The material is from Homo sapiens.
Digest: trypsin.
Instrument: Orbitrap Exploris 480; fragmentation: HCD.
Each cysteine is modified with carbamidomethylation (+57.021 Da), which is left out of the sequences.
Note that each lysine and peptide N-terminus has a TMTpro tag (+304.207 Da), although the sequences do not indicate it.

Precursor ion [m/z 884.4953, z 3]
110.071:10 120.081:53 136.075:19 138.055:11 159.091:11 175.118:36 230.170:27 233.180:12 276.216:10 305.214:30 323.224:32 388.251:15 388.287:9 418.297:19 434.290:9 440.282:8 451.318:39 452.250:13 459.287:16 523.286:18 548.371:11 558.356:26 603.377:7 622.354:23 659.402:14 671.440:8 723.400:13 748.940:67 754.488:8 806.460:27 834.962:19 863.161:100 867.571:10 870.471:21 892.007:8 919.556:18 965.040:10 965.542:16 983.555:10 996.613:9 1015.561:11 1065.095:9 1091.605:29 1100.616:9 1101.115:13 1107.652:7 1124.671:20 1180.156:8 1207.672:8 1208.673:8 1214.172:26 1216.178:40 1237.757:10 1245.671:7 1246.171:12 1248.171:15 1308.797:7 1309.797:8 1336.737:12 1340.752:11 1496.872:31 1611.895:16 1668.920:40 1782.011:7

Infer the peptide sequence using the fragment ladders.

Precursor (3+) at m/z 884.4953: neutral mass 2650.464 Da.

The y ions, taken from the C-terminus, build up from water plus a proton (19.018):
y1 175.118: +156.100 = R
y3 754.488: +579.370 = a gap consistent with F + K(+304.21)
y4 867.571: +113.083 = L/I
y5 996.613: +129.042 = E
y6 1124.671: +128.058 = Q
y7 1237.757: +113.086 = L/I
y8 1308.797: +71.040 = A
y10 1496.872: +188.075 = a gap consistent with G + M, or S + T
y11 1611.895: +115.023 = a gap consistent with D
y12 1668.920: +57.025 = G
y13 1782.011: +113.091 = L/I
From the last y ion to the intact peptide (MH+): 869.46 = residues not identified by this step

In the b series, reading runs from the N-terminus and begins at a proton (1.007):
b1 452.250: +451.243 = M(+15.99) with the terminal +304.21
b2 523.286: +71.036 = A
b3 622.354: +99.068 = V
b4 723.400: +101.046 = T
b5 870.471: +147.071 = F
b6 983.555: +113.084 = L/I

The steps fix M[+15.9949]AVTFLG(115.023 Da)(188.075 Da)ALQEL(579.370 Da)R, where a mass stands for residues that they leave open. Leu and Ile weigh the same, so both are written L.

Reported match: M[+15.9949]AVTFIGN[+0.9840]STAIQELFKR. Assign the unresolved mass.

115.023: N[+0.9840], 115.027 by calculation
188.075: ST, 188.080 by calculation
579.370: FK[+304.2071], 579.371 by calculation
Peptide mass: 2650.465 Da (calculated).

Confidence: 99%
Ion assignments: 175.118 is y1, 754.488 is y3, 867.571 is y4, 434.290 is y4++, 996.613 is y5, 1124.671 is y6, 1237.757 is y7, 1308.797 is y8, 1496.872 is y10, 748.940 is y10++, 1611.895 is y11, 806.460 is y11++, 1668.920 is y12, 834.962 is y12++, 1782.011 is y13, 965.040 is y14++, 1015.561 is y15++, 1065.095 is y16++, 1100.616 is y17++, 452.250 is b1, 523.286 is b2, 622.354 is b3, 723.400 is b4, 870.471 is b5, 983.555 is b6, 1107.652 is y6-NH3, 1091.605 is y17-H2O++, 459.287 is b2-CH4SO, 558.356 is b3-CH4SO, 659.402 is b4-CH4SO, 919.556 is b6-CH4SO, 965.542 is b6-H2O, 863.161 is precursor-CH4SO+++, 120.081 is immonium F, 305.214 is intact tag, 1101.115 is y17++ isotope, 1309.797 is y8 isotope